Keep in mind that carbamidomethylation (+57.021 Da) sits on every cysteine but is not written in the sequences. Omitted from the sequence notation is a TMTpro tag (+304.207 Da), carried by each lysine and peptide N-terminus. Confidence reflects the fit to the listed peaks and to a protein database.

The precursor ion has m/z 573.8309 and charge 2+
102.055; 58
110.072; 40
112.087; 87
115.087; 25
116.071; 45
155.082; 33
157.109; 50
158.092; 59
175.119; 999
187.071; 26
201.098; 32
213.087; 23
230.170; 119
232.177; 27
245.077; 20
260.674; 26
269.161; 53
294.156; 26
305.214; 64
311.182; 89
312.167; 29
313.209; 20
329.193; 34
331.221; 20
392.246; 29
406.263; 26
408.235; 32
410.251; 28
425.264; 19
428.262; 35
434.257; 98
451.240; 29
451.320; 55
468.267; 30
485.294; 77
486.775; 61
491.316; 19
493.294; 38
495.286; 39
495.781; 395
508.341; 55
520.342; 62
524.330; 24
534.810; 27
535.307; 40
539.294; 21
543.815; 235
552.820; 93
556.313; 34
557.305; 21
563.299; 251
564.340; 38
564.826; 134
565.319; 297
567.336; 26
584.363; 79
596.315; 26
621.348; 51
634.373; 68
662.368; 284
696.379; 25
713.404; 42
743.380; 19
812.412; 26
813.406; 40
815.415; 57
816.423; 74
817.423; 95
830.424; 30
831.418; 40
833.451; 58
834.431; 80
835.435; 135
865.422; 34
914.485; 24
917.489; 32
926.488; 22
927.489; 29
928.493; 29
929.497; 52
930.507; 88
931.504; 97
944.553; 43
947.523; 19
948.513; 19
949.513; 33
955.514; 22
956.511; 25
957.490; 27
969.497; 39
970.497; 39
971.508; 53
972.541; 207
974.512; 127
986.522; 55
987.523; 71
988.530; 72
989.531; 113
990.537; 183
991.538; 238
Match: EEVPGRR
Match confidence: fairly confident, 85%
Alternative assignments: other (doubtful, 15%)
Precursor error: -0.4 ppm | Share of listed intensity explained: 45% | Bond coverage: 5 of 6 | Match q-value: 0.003 | Stretches of unproven order: P4-G5
Marked peaks: [(175.119, "y1"), (331.221, "y2"), (485.294, "y4"), (584.363, "y5"), (713.404, "y6"), (434.257, "b1"), (563.299, "b2"), (662.368, "b3"), (972.541, "b6"), (486.775, "b6^2"), (157.109, "y1-18"), (158.092, "y1-17"), (313.209, "y2-18"), (468.267, "y4-17"), (567.336, "y5-17"), (696.379, "y6-17"), (955.514, "b6-17"), (406.263, "a1"), (535.307, "a2"), (634.373, "a3"), (944.553, "a6"), (564.826, "p-18^2"), (565.319, "p-17^2"), (311.182, "int(PGR)"), (410.251, "int(VPGR)"), (102.055, "immonium E"), (112.087, "immonium R-17"), (305.214, "whole tag"), (956.511, "b6-17 iso1")]

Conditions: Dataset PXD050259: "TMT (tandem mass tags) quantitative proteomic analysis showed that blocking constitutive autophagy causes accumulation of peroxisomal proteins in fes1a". Species of origin: Arabidopsis thaliana. The peptides result from digestion with trypsin. MS2 spectra: HCD, acquired on Q Exactive HF.